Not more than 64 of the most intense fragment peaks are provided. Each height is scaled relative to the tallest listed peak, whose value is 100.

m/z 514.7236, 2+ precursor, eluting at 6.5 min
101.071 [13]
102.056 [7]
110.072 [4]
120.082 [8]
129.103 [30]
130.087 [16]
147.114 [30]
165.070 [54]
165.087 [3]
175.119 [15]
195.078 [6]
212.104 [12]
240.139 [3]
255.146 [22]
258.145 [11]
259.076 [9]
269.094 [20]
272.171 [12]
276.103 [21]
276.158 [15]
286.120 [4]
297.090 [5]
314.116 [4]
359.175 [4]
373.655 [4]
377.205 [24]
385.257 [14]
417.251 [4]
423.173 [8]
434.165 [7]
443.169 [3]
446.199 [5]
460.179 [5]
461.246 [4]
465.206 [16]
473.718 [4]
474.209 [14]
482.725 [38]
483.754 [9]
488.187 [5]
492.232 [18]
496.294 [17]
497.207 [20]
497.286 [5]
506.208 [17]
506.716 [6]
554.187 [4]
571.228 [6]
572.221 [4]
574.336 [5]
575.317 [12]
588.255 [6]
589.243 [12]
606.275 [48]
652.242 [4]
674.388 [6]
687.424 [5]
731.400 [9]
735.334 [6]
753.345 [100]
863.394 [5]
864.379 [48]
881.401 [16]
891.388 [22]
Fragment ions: 147.11: y1 +K | 276.16: y2 +E | 377.21: y3 +T | 492.23: y4 +D | 606.28: y5 +N | 753.35: y6 +F | 881.40: y7 +Q | 276.10: b2 +M[Oxidation]Q | 423.17: b3 +F | 652.24: b5 +ND | 129.10: y1-H2O | 130.09: y1-NH3 | 258.15: y2-H2O | 589.24: y5-NH3 | 735.33: y6-H2O | 863.39: y7-H2O | 864.38: y7-NH3 | 212.10: b2-CH4SO | 259.08: b2-NH3 | 359.18: b3-CH4SO | 482.73: prec-CH4SO++ | 506.21: prec-NH3++ | 101.07: Imm-Q | 102.06: Imm-E | 120.08: Imm-F
Peptide call: M[Oxidation]QFNDTEK 0.99
Calculated mass: 1027.4281 Da | Precursor error: +4.5 ppm | Intensity explained: 58% | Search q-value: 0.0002 | Protein: Uncharacterized protein (DEACI_2496, A0A8S0XXK7) | Observed mass: 1027.433 Da

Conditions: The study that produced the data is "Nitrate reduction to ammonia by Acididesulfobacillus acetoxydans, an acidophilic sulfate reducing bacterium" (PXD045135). The analysed material came from Acididesulfobacillus acetoxydans. Experimental condition: strain: DSM 29876; material: cells; medium: anoxic basal medium with glycerol and yeast extract; time: mid-exponential phase; treatment: nitrate as electron acceptor (20 mM nitrate). For digestion, trypsin was used. Peptides were fragmented with HCD and the spectra were recorded on Orbitrap Exploris 480.